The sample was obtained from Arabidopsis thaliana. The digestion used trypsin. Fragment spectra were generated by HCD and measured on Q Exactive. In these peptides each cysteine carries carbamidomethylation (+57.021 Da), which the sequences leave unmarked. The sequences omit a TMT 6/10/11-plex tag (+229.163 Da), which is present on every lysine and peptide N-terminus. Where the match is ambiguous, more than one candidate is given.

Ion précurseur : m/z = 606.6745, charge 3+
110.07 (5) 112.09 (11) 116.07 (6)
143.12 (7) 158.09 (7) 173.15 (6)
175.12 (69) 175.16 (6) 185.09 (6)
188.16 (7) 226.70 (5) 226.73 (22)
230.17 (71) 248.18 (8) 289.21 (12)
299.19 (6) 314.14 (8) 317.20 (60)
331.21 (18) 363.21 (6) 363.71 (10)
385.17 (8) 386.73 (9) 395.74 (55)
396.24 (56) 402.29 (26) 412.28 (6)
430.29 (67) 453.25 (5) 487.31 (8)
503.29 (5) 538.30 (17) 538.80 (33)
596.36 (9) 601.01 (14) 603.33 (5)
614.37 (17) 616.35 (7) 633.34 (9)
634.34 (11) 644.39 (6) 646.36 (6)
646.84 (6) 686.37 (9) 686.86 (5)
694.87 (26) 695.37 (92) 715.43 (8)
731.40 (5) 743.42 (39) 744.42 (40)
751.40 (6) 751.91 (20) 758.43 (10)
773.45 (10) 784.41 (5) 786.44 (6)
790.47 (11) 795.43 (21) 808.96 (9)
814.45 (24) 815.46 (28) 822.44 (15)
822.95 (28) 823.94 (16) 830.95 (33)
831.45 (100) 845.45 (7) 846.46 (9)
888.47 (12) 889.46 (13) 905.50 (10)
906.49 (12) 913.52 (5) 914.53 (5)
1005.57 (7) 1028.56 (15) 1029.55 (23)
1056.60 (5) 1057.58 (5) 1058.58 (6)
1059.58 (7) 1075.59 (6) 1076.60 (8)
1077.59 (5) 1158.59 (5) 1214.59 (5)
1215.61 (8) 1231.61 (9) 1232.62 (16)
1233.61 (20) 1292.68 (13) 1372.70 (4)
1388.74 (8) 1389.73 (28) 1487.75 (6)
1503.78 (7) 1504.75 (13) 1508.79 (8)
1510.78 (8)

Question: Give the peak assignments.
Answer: 175.12 = y1+ +R | 331.21 = y3++ +KE | 790.47 = y4+ +E | 395.74 = y4++ | 905.50 = y5+ +D | 453.25 = y5++ | 1075.59 = y7+ +AV | 538.30 = y7++ | 1388.74 = y10+ +PSE | 694.87 = y10++ | 751.40 = y11++ +L | 317.20 = b1+ +S | 430.29 = b2+ +L | 614.37 = b4+ +PS | 743.42 = b5+ +E | 814.45 = b6+ +A | 913.52 = b7+ +V | 1028.56 = b8+ +D | 822.44 = b11++ +EKE | 158.09 = y1-NH3+ | 644.39 = y3-NH3+ | 773.45 = y4-NH3+ | 386.73 = y4-H2O++ | 888.47 = y5-NH3+ | 1057.58 = y7-H2O+ | 1058.58 = y7-NH3+ | 686.37 = y10-NH3++ | 412.28 = b2-H2O+ | 596.36 = b4-H2O+ | 289.21 = a1+ | 402.29 = a2+ | 715.43 = a5+ | 601.01 = precursor-NH3+++ | 314.14 = internal PSE | 385.17 = internal PSEA | 616.35 = internal EKE | 112.09 = imm(R-NH3) | 230.17 = cleaved tag | 396.24 = y4++ M+1 | 686.86 = y10-NH3++ M+1 | 822.95 = b11++ M+1 | 889.46 = y5-NH3+ M+1 | 914.53 = b7+ M+1 | 1059.58 = y7-NH3+ M+1 | 1076.60 = y7+ M+1 | 1077.59 = y7+ M+2

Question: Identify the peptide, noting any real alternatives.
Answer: SLPSEAVDEKER 90%

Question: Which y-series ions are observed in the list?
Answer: y1, y3, y4, y5, y7, y10 and y11.

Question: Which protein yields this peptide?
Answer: Serine hydroxymethyltransferase 1, mitochondrial (SHM1, Q9SZJ5), residues 31 to 42 (shared; other genes: 2).

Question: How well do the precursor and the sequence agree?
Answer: m/z calculated: 606.6718. Resulting error: +4.4 ppm.

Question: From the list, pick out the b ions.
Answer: b1, b2, b4, b5, b6, b7, b8 and b11.